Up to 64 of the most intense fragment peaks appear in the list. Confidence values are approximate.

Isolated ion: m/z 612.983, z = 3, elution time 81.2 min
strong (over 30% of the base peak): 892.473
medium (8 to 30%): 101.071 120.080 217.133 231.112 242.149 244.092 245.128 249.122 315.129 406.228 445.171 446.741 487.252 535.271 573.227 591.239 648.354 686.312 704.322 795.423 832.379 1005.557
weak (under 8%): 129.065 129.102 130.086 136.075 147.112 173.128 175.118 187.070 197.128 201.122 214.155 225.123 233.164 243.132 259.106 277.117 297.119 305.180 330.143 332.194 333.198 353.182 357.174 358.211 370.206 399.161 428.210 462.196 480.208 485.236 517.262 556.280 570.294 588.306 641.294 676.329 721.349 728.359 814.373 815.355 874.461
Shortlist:
1) EFADQLQIPFLETSAK	very strong
PTMs: none; Formula: C84H129N19O27; Monoisotopic mass: 1835.9305 Da; Share of listed intensity explained: 87%; Cleavages seen: 11 of 15; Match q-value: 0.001; Observed mass: 1835.927 Da
Ions assigned: 101.071 imm(Q), 120.080 imm(F), 129.102 y1-H2O, 130.086 y1-NH3, 147.112 y1, 187.070 internal-AD, 201.122 y2-NH3, 214.155 internal-QL-CO, 217.133 internal-PF-CO, 225.123 internal-LE-H2O, 242.149 internal-QL, 243.132 internal-LE, 244.092 internal-DQ, 245.128 internal-PF, 249.122 a2, 259.106 b2-H2O, 277.117 b2, 305.180 y3, 315.129 internal-ADQ, 330.143 b3-H2O, 357.174 internal-DQL, 358.211 internal-IPF, 370.206 internal-QLQ, 406.228 y4, 428.210 internal-ADQL, 445.171 b4-H2O, 446.741 y8++, 462.196 internal-FADQ, 485.236 internal-DQLQ, 487.252 internal-PFLE, 517.262 y5-H2O, 535.271 y5, 573.227 b5-H2O, 591.239 b5, 648.354 y6, 676.329 a6, 686.312 b6-H2O, 704.322 b6, 795.423 y7, 814.373 b7-H2O, 815.355 b7-NH3, 832.379 b7, 874.461 y8-H2O, 892.473 y8, 1005.557 y9

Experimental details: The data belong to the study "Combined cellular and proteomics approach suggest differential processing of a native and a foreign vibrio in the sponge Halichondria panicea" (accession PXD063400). The study compares how cells of the sponge Halichondria panicea respond to a native Vibrio isolate (Hal 281, from the sponge) and a foreign Vibrio isolate (NJ 1, from Nematostella vectensis). Whole sponges were incubated with either isolate or without added bacteria (seawater control) for 30 or 60 min, with 4 individuals per group. Dissociated sponge cell fractions were then analysed by label-free proteomics. Conditions of this sample: organism: Halichondria panicea; material: dissociated sponge cells. The proteins were cleaved with trypsin. Instrument: Q Exactive Plus; fragmentation: HCD.